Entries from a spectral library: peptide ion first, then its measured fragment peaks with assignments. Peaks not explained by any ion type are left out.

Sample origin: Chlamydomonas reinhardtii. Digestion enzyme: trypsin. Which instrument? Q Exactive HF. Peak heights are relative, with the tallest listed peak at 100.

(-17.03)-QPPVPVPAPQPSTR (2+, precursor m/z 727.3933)
169.133|49.12(internal PV-CO) 175.118|5.74(y1) 181.097|2.14(a2) 185.092|12.79(internal PS)
197.129|7.76(internal PV) 209.092|5.70(b2) 226.119|2.02(internal PQ) 306.145|4.35(b3)
377.217|9.54(a4) 405.212|14.12(b4) 427.230|7.30(y8^2+) 443.224|2.08(y4-NH3)
460.250|6.52(y4) 502.268|2.59(b5) 685.362|13.48(y6) 853.451|100.00(y8)
1049.572|40.01(y10)
How sure: near certain

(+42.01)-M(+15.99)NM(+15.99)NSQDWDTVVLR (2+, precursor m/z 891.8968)
175.119|57.62(y1) 190.053|46.64(b1) 262.086|39.01(internal NM(+15.99)) 288.203|54.80(y2)
304.096|42.09(b2) 376.128|17.97(internal NM(+15.99)N) 387.134|14.17(b3-CH4SO) 387.271|94.81(y3)
451.131|27.59(b3) 486.338|25.11(y4) 587.388|67.14(y5) 702.415|57.05(y6)
888.495|95.77(y7) 1003.523|100.00(y8) 1114.563|30.11(y9-NH3) 1131.581|59.03(y9)
1200.598|18.19(y10-H2O) 1218.612|88.73(y10) 1315.631|37.80(y11-NH3) 1332.656|94.88(y11)
How sure: near certain

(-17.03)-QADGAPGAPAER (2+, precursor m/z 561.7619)
155.081|11.13(a2) 169.097|1.03(internal AP) 173.055|4.67(internal DG) 175.119|6.74(y1)
183.076|18.65(b2) 226.118|8.33(internal GAP) 244.092|2.78(internal ADG) 298.102|12.16(b3)
327.127|3.28(a4) 349.184|24.40(y7^2+) 355.124|41.72(b4) 398.167|2.40(a5)
426.159|3.51(b5) 455.224|4.75(y4-NH3) 472.250|24.26(y4) 543.287|5.76(y5)
600.310|17.76(y6) 680.334|3.67(y7-NH3) 697.361|100.00(y7)
How sure: near certain

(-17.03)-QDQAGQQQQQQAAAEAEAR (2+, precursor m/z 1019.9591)
246.156|49.60(y2) 257.124|47.75(internal QQ) 355.124|80.48(b3) 375.199|19.91(y3)
426.162|61.67(b4) 446.233|67.27(y4) 483.180|35.11(b5) 575.277|43.66(y5)
646.309|84.63(y6) 717.349|76.78(y7) 739.297|30.46(b7) 788.386|76.21(y8)
916.438|83.22(y9) 1044.499|77.84(y10) 1172.563|100.00(y11) 1300.615|84.32(y12)
1428.668|63.22(y13)
How sure: near certain